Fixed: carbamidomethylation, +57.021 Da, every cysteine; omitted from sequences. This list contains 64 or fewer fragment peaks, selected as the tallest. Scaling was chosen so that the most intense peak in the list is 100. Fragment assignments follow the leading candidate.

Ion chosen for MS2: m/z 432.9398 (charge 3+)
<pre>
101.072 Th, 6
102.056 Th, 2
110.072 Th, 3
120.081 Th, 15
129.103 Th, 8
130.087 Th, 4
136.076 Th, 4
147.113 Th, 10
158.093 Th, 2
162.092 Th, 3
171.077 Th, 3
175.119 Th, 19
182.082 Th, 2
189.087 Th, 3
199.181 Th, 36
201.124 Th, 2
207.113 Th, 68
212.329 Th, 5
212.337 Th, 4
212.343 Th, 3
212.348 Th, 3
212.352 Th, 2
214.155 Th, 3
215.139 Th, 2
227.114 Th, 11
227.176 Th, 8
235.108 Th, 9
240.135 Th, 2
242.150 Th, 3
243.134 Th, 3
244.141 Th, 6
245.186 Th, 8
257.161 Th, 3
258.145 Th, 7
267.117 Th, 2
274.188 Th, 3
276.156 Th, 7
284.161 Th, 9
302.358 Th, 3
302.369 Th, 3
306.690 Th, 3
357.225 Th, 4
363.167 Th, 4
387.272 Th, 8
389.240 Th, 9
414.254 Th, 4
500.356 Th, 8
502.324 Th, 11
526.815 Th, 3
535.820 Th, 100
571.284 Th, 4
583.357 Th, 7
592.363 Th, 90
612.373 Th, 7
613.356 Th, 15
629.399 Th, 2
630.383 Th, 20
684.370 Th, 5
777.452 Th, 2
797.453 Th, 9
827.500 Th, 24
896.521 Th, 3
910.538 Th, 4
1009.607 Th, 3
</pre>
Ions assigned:
y1 +R	175.12
y2 +V	274.19
y3 +I	387.27
y4 +I	500.36
y5 +E	629.40
y7 +PT	827.50
y7^2	414.25
y9^2 +SR	535.82
y10^2 +L	592.36
b2 +IL	227.18
b7	797.45
b8 +I	910.54
y1-NH3	158.09
y2-NH3	257.16
y5-NH3	612.37
y5-NH3^2	306.69
y9-H2O^2	526.82
y10-H2O^2	583.36
a2	199.18
internal LS	201.12
internal EI-CO	215.14
internal EI	243.13
internal SR	244.14
internal LSR	357.23
E immonium	102.06
Likeliest peptide: ILSRPTEIIVR
How sure: secure
Formula: C58H105N17O16
Intensity explained: 56%
Cleavages seen: 8 of 10
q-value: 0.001
Observed mass: 1295.798 Da
Apparently also in the isolation window: SFQIIEK (2+), giving y1 147.11, b2 235.11, y2 276.16, b3 363.17, y3 389.24, y4 502.32, y5 630.38, y6 777.45

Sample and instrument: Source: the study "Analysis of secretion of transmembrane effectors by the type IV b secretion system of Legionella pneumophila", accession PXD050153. The sample was sourced from Legionella pneumophila. The peptides result from digestion with trypsin. The peptide ions were fragmented by HCD; the mass spectrometer was Q Exactive.